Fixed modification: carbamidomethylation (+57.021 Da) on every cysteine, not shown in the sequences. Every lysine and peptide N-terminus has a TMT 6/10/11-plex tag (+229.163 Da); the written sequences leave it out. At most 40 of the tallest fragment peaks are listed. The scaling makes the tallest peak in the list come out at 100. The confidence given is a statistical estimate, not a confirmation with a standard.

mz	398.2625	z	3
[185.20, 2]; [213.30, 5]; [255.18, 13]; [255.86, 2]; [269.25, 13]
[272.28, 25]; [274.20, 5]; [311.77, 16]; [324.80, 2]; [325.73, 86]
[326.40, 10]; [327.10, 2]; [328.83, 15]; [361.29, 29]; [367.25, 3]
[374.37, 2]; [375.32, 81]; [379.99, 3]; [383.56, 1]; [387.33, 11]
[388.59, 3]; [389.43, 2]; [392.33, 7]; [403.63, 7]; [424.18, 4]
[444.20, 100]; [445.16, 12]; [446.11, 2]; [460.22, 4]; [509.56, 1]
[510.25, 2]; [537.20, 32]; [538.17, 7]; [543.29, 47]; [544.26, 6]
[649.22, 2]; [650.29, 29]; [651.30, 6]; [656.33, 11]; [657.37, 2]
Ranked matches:
1) HGLLVGIVR, confident, 99%
Modifications: only the fixed ones | Formula: C52[13C]4H98N15[15N]O12 | Theoretical neutral mass: 1191.7655 Da | Explained intensity: 83% | Species: Mus musculus | Neutral mass: 1191.766 Da | Residues the ladder does not order: V8-R9
Assigned peaks:
m/z 269.25: b3 2+
m/z 272.28: y5 2+
m/z 274.20: y2
m/z 325.73: b4 2+
m/z 328.83: y6 2+
m/z 367.25: b1
m/z 375.32: b5 2+
m/z 387.33: y3
m/z 403.63: b6 2+
m/z 424.18: b2
m/z 444.20: y4
m/z 445.16: y4 M+1
m/z 460.22: b7 2+
m/z 537.20: b3
m/z 538.17: b3 M+1
m/z 543.29: y5
m/z 544.26: y5 M+1
m/z 650.29: b4
m/z 651.30: b4 M+1
m/z 656.33: y6
m/z 657.37: y6 M+1

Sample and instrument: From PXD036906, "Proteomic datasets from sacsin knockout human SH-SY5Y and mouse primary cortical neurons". Sample origin: Mus musculus. The proteins had been digested by trypsin. Peptide fragmentation: CID. Expect fragment mass errors of up to 0.5 m/z.